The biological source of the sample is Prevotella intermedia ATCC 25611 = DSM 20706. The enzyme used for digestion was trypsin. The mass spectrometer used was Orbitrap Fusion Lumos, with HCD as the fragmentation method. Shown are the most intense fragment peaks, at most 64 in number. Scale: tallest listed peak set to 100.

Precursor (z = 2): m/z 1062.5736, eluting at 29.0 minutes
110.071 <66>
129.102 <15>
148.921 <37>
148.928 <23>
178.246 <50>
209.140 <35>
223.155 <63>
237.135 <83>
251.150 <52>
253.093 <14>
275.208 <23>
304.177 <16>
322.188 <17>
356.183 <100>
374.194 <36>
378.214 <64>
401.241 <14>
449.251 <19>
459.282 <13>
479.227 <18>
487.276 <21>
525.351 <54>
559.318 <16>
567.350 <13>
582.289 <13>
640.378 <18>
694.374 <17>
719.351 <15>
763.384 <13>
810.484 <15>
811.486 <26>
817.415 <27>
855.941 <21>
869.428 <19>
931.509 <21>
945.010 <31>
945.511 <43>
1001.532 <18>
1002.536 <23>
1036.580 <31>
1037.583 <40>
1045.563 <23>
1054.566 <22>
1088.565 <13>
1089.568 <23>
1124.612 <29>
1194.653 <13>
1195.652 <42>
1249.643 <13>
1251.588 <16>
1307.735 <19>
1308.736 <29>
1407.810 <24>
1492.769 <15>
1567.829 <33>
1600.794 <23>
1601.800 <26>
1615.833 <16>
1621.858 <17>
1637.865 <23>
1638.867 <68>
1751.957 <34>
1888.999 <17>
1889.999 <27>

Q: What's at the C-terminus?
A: Lysine (K)

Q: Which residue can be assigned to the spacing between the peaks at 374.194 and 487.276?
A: The spacing comes out at 113.082. That corresponds to leucine or isoleucine (L/I), residue mass 113.084.

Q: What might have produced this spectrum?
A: HVHIAC[Carbamidomethyl]VIASPEGIDHIKK
Confidence: 0.99
Other candidates: -

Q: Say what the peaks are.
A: 356.183 b3-H2O, 237.135 b2, 110.071 Imm-H, 525.351 y4, 374.194 b3, 209.140 a2, 1036.580 y9, 1308.736 y12 iso1, 817.415 b7, 1002.536 b9 iso1, 1637.865 y15, 275.208 y2, 487.276 b4, 1307.735 y12, 1001.532 b9, 640.378 y5, 322.188 internal HIA, 129.102 y1-H2O, 810.484 y7, 1194.653 y11, 1088.565 b10, 459.282 a4

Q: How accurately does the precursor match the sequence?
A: Theoretical m/z 1062.5728; mass error +0.8 ppm.

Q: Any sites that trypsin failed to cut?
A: The count is 1, after K18.

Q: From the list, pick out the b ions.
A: b2, b3, b4, b7, b9 and b10.